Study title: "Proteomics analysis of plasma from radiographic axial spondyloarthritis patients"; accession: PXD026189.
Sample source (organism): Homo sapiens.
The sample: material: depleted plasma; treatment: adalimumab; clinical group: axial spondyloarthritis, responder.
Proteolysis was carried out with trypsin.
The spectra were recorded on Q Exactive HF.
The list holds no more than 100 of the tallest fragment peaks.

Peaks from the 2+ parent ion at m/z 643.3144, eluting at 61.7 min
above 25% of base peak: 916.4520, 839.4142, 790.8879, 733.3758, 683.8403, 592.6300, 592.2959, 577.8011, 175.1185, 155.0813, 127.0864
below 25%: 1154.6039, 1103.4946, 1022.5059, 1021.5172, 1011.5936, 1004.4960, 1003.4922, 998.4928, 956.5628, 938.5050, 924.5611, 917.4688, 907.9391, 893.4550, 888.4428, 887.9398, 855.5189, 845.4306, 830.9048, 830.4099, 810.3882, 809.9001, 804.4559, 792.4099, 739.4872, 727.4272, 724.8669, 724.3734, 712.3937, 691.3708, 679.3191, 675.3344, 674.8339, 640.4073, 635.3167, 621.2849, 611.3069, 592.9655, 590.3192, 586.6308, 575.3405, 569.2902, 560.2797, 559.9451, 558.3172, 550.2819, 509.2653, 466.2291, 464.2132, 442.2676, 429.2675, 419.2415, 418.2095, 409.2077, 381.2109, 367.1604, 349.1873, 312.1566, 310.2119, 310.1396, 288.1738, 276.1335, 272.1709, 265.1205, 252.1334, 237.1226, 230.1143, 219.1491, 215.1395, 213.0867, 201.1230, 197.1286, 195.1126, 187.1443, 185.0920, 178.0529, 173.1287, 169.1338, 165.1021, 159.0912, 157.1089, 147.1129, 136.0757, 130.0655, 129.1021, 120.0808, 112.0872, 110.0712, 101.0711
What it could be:
* TYQTLEMFPR	90%
Monoisotopic mass: 1284.6173 Da
Precursor error: -2.3 ppm
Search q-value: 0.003
Neutral mass: 1284.614 Da
Termini: one end was not made by the enzyme
Ions assigned: 175.1185 y1; 272.1709 y2; 419.2415 y3; 550.2819 y4; 679.3191 y5; 792.4099 y6; 893.4550 y7; 1021.5172 y8; 265.1205 b2; 157.1089 y1-H2O; 1003.4922 y8-H2O; 1004.4960 y8-NH3; 237.1226 a2; 101.0711 immonium Q; 112.0872 immonium R-NH3; 120.0808 immonium F; 136.0757 immonium Y